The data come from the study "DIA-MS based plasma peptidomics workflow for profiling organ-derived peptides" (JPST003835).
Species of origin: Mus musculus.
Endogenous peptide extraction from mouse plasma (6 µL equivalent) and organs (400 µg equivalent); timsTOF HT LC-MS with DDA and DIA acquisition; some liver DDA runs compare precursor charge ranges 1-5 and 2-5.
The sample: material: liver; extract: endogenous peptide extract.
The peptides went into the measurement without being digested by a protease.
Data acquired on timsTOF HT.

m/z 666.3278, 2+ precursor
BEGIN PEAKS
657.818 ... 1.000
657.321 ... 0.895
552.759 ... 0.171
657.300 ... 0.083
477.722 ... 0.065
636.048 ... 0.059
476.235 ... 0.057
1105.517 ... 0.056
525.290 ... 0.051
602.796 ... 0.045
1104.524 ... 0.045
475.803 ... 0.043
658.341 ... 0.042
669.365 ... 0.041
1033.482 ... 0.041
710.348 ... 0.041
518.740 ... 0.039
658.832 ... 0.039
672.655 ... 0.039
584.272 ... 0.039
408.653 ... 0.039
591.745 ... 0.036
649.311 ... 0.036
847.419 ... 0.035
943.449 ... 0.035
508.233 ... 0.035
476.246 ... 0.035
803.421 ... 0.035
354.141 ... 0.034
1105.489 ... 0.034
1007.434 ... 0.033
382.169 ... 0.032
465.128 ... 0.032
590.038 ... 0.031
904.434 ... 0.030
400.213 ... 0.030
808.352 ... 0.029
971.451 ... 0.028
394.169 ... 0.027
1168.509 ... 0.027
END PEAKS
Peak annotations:
657.82: p-NH3++
657.32: p-H2O++
552.76: y10++
476.24: y4
1104.52: y10
1033.48: y9
710.35: b7-NH3
584.27: b11-H2O++
847.42: y7
943.45: a9
508.23: y9-H2O++
904.43: y8
971.45: b9
1168.51: b11-NH3
Likeliest peptide: QVAEGNKEDVDK, 99%
Modified residues: none | Calculated mass: 1330.6365 Da | Error: +3.4 ppm | Cleavages seen: 6 of 11 | Protein's organism: Mus musculus | Residues whose order the peaks leave open: Q1-V2, N6-E8, V10-K12